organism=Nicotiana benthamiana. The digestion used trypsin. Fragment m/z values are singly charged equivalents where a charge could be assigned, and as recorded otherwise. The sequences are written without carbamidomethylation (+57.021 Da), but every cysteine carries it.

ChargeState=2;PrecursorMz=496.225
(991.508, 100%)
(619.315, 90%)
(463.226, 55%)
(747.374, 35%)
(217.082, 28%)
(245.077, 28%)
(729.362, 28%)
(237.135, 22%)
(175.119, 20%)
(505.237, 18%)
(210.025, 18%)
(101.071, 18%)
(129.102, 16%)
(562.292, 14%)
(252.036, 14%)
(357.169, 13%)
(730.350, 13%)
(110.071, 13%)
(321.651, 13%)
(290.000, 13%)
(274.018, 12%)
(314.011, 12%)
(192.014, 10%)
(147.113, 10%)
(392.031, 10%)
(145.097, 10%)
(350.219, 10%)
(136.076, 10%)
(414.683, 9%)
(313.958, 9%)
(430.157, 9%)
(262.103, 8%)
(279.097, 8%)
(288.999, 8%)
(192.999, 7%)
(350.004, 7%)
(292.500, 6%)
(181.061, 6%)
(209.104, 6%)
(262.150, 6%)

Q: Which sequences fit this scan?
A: DEQGVSNSR
Assignment confidence: very strong
Close rivals: nothing close

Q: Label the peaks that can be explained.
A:
101.071: immonium Q
175.119: y1+
217.082: a2+
245.077: b2+
262.150: y2+
430.157: b4+
463.226: y4+
562.292: y5+
619.315: y6+
729.362: y7-H2O+
730.350: y7-NH3+
747.374: y7+

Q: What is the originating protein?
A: ATP-dependent zinc metalloprotease FTSH, chloroplastic (LOC104219263, A0A1U7W0P9, Nicotiana sylvestris), residues 87 to 95; it is shared, with other genes numbering 2.